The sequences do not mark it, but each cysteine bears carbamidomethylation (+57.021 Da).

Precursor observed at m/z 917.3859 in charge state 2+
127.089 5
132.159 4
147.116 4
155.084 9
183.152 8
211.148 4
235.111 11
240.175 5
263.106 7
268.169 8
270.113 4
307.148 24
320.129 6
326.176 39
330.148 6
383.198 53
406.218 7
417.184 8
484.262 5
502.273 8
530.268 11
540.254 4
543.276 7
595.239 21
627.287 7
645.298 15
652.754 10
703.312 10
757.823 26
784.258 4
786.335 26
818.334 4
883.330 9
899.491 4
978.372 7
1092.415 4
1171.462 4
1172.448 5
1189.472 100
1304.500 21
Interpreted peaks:
  147.116 y1 +K
  307.148 y2 +C
  406.218 y3 +V
  543.276 y4 +H
  703.312 y5 +C
  818.334 y6 +D
  978.372 y7 +C
  1092.415 y8 +N
  1189.472 y9 +P
  595.239 y9^2
  1304.500 y10 +D
  652.754 y10^2
  757.823 y12^2 +PL
  786.335 y13^2 +G
  263.106 b2 +DF
  320.129 b3 +G
  417.184 b4 +P
  530.268 b5 +L
  645.298 b6 +D
  1171.462 y9-18
  1172.448 y9-17
  627.287 b6-18
  235.111 a2
  502.273 a5
  127.089 GP-28 internal
  155.084 GP internal
  183.152 PL-28 internal
  211.148 PL internal
  268.169 GPL internal
  326.176 PLD internal
  383.198 GPLD internal
  784.258 PNCDCH internal
Assignment: DFGPLDPNCDCHVCK (confidence 99%)
Error: +15.9 ppm
Share of listed intensity explained: 93%
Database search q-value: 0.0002
From protein: Queuine tRNA-ribosyltransferase (tgt, A0A1D2LQ71)
Position in protein: 299-313

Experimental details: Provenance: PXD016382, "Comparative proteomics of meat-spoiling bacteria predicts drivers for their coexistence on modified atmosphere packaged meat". Conditions of this sample: material: bacterial cells; medium: meat simulation medium; time: exponential growth phase. Protease: trypsin. Fragment spectra were generated by HCD and measured on Q Exactive HF-X.